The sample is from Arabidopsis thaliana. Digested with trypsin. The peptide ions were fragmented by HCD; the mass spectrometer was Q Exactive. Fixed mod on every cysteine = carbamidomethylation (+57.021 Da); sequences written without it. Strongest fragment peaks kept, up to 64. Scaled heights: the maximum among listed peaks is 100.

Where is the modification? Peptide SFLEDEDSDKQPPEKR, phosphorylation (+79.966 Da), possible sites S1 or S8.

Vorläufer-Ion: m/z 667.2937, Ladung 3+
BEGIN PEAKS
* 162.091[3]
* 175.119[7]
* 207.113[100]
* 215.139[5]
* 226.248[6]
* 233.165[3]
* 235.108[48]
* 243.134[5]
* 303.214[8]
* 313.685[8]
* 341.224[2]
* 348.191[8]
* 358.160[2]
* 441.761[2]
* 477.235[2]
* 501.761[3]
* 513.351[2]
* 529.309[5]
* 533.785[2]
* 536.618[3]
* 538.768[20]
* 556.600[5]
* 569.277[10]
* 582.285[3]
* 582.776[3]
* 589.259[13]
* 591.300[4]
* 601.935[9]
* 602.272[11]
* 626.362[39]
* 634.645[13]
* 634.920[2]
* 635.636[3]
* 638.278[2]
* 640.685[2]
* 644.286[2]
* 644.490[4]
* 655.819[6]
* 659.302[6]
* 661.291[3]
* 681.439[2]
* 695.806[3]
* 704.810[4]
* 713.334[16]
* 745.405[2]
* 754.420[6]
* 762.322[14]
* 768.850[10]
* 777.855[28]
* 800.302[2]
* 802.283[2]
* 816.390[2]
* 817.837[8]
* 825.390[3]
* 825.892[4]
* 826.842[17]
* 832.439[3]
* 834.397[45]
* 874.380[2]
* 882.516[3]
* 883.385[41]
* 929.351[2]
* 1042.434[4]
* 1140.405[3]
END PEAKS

The site is S8, and the peptide is written SFLEDEDS(+79.97)DKQPPEKR. For b2 at 235.108, y13 2+ at 826.842 and y14 2+ at 883.385, S8 gives a match and placement on S1 gives none.

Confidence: confident, 99%
Fragment assignments: y1 (175.119), a2 (207.113), int LE-CO (215.139), b2 (235.108), int LE (243.134), y2 (303.214), y5 2+ (313.685), b3 (348.191), int LED (358.160), y7 2+ (441.761), b4 (477.235), y4 (529.309), y9-H3PO4 2+ (533.785), y9 2+ (582.776), y14 3+ (589.259), y10-H3PO4 2+ (591.300), y5 (626.362), y15 3+ (638.278), y11-H3PO4 2+ (655.819), p-H2O 3+ (661.291), y11-H2O 2+ (695.806), y11 2+ (704.810), y12-H3PO4 2+ (713.334), y6 (754.420), y12 2+ (762.322), y13-H3PO4 2+ (777.855), y13-H2O 2+ (817.837), y13 2+ (826.842), y14-H3PO4 2+ (834.397), y14-H2O 2+ (874.380), y7 (882.516), y14 2+ (883.385)